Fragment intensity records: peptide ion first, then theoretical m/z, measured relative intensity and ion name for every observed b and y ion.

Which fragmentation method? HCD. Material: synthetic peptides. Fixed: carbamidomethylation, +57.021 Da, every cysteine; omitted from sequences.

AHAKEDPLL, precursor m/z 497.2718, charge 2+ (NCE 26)
132.102 / 9 [y1]
209.103 / 39 [b2]
245.186 / 5 [y2]
280.140 / 8 [b3]
326.656 / 5 [b6^2]
342.239 / 17 [y3]
375.182 / 27 [b7^2]
408.235 / 2 [b4]
431.725 / 100 [b8^2]
457.266 / 1 [y4]
461.753 / 23 [y8^2]
537.278 / 3 [b5]
652.305 / 33 [b6]
714.403 / 6 [y6]
749.358 / 12 [b7]
785.440 / 44 [y7]
862.442 / 15 [b8]

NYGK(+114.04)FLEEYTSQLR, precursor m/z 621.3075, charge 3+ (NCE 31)
175.119 / 11 [y1]
252.150 / 2 [y4^2]
278.114 / 20 [b2]
288.203 / 11 [y2]
302.674 / 4 [y5^2]
335.135 / 4 [b3]
384.206 / 6 [y6^2]
416.262 / 16 [y3]
503.294 / 75 [y4]
548.259 / 2 [b8^2]
577.273 / 6 [b4]
604.341 / 100 [y5]
680.314 / 2 [b10^2]
724.341 / 4 [b5]
764.394 / 4 [y11^2]
767.405 / 70 [y6]
792.904 / 17 [y12^2]
837.425 / 6 [b6]
874.436 / 16 [y13^2]
896.447 / 45 [y7]
966.468 / 5 [b7]
1025.490 / 29 [y8]
1095.510 / 7 [b8]
1138.574 / 13 [y9]
1285.642 / 13 [y10]

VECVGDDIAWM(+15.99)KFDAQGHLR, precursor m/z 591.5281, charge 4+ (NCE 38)
175.119 / 46 [y1]
213.135 / 3 [y3^2]
229.118 / 71 [b2]
288.203 / 24 [y2]
341.193 / 3 [y6^2]
389.149 / 37 [b3]
425.262 / 18 [y3]
472.241 / 9 [y8^2]
482.283 / 57 [y4]
488.217 / 1 [b4]
536.288 / 28 [y9^2]
609.806 / 21 [y10^2]
610.342 / 35 [y5]
681.379 / 87 [y6]
702.846 / 18 [y11^2]
738.364 / 19 [y12^2]
794.906 / 3 [y13^2]
796.406 / 75 [y7]
852.420 / 6 [y14^2]
938.444 / 9 [y16^2]
943.474 / 100 [y8]
1071.569 / 57 [y9]
1218.605 / 7 [y10]

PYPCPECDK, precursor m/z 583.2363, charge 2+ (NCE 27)
147.113 / 2 [y1]
261.123 / 30 [b2]
404.652 / 2 [y6^2]
422.170 / 2 [y3]
453.178 / 79 [y7^2]
518.207 / 1 [b4]
534.710 / 14 [y8^2]
648.266 / 25 [y5]
808.296 / 7 [y6]
905.349 / 100 [y7]
1068.412 / 4 [y8]

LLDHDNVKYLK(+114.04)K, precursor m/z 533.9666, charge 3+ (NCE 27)
147.113 / 9 [y1]
227.175 / 6 [b2]
389.251 / 11 [y2]
397.250 / 3 [y5^2]
468.251 / 4 [b8^2]
479.261 / 3 [b4]
502.335 / 9 [y3]
549.783 / 4 [b9^2]
561.319 / 6 [y8^2]
594.288 / 4 [b5]
629.849 / 27 [y9^2]
665.398 / 25 [y4]
687.362 / 100 [y10^2]
708.331 / 9 [b6]
727.394 / 5 [b11^2]
743.904 / 41 [y11^2]
793.493 / 8 [y5]
807.400 / 16 [b7]
1121.631 / 3 [y8]

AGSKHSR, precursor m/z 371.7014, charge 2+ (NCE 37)
129.066 / 12 [b2]
175.119 / 35 [y1]
216.098 / 1 [b3]
262.151 / 41 [y2]
264.156 / 6 [y4^2]
307.672 / 9 [y5^2]
336.183 / 11 [y6^2]
399.210 / 100 [y3]
527.305 / 18 [y4]
614.337 / 13 [y5]
671.358 / 12 [y6]